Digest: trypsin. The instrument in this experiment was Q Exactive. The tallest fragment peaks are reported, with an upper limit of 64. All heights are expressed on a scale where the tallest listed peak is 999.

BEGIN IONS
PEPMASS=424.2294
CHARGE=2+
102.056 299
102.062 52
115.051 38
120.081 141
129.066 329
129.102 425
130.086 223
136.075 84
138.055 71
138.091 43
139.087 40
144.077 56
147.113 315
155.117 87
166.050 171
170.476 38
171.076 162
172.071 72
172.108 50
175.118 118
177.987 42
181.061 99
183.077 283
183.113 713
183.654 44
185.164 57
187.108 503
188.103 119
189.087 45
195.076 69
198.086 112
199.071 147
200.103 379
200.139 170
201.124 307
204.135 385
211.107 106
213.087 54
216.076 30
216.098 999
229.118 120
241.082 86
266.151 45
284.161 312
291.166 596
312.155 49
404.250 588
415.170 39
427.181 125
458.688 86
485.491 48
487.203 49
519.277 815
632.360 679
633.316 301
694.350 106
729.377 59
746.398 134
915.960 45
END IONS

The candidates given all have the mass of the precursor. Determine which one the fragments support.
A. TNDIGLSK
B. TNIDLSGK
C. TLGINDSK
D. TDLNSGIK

The answer is B, TNIDLSGK.

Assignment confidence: 0.99
Identified fragments:
y1	147.113
y2	204.135
y3	291.166
y4	404.250
y5	519.277
y6	632.360
y7	746.398
b2	216.098
y1-18	129.102
y1-17	130.086
y2-17	187.108
y7-17	729.377
b2-18	198.086
b2-17	199.071
b3-17	312.155
b4-17	427.181
a2	188.103
internal-LS-18	183.113
internal-LS	201.124
internal-ID	229.118